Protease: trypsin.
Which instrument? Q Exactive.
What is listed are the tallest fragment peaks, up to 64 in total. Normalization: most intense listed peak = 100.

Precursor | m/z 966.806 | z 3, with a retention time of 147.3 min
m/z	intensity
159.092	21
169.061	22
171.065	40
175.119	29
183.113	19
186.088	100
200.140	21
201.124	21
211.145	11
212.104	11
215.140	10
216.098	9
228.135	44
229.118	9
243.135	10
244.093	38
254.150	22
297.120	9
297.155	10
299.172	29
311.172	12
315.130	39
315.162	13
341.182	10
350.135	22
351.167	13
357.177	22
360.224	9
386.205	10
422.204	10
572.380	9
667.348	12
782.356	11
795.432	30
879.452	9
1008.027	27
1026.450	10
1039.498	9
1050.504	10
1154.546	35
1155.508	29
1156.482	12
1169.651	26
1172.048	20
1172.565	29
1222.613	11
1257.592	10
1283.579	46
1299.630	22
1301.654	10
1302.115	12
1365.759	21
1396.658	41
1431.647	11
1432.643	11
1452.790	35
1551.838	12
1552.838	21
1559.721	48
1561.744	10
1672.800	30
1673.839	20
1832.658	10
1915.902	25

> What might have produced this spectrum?
ANLSAVNEALNELYIEDEDYESLRK (0.99)

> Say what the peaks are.
186.088	b2
1559.721	y12
1283.579	y10
1396.658	y11
315.130	internal NEA
1154.546	y9
1672.800	y13
795.432	y6
299.172	b3
1915.902	y15
357.177	internal LNE
169.061	b2-NH3
200.140	y3-NH3^2
1172.048	y19^2
782.356	b8-NH3
1050.504	y17^2
386.205	b4
1039.498	y8
297.120	internal NEA-H2O

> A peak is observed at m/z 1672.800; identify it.
m/z 1672.800: y13, the last 13 residues (LYIEDEDYESLRK), charge 1+.

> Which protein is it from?
Clathrin heavy chain (CHC, B8C8U9, Thalassiosira pseudonana), residues 1477 to 1501.

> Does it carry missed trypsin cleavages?
1 (after R24).